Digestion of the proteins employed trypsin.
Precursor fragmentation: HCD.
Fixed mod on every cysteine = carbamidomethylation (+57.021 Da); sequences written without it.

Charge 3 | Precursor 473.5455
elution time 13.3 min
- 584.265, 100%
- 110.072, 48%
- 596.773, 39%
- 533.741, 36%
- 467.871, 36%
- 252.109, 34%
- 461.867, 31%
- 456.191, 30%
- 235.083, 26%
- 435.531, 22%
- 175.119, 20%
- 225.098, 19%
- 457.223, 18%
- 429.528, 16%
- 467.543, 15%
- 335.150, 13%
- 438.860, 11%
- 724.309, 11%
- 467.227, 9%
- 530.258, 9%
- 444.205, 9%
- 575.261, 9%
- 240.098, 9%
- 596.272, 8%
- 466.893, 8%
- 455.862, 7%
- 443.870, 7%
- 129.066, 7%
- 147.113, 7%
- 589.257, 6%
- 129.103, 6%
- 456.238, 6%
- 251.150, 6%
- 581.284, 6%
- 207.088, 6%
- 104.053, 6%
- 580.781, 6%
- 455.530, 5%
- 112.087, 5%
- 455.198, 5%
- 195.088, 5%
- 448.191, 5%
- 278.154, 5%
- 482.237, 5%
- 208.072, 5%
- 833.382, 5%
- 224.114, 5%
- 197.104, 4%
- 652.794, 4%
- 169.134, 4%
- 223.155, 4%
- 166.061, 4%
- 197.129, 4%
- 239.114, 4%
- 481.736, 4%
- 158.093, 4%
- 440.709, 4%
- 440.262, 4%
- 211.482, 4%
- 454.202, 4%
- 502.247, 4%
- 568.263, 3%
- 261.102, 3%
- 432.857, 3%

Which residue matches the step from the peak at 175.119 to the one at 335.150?
Observed 160.031, residue mass 160.031, matched to cysteine (C) with carbamidomethylation.

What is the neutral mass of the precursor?
Result 1417.615 Da; calc: (m/z − 1.00728) × 3.

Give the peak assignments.
ion	m/z
imm(H)	110.072
imm(R-NH3)	112.087
y1-NH3+	158.093
y1+	175.119
a2+	224.114
b2-NH3+	235.083
internal-HT	239.114
b2+	252.109
y2+	335.150
y10+++	435.531
y6++	440.709
p-H2O+++	467.543
p-NH3+++	467.871
y8++	533.741
y9-H2O++	575.261
y9++	584.265
y10++	652.794
y5+	724.309

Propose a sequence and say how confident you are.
{"NHTGERPYECR": "99%"}